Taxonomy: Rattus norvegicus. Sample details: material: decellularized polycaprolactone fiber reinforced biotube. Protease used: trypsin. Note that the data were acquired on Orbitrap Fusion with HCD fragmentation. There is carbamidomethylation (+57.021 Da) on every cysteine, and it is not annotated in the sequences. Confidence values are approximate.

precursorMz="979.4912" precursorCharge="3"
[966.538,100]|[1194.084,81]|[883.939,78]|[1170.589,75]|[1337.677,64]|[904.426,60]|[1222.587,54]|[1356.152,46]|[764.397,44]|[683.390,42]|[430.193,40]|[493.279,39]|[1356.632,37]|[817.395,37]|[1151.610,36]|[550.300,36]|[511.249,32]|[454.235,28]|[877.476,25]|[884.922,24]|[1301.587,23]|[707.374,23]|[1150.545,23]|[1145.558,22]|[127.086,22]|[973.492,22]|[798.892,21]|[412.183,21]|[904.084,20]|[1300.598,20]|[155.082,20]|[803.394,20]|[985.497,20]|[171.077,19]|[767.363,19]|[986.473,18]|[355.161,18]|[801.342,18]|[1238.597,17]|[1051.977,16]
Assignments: -
Peptide candidates: no peptide assigned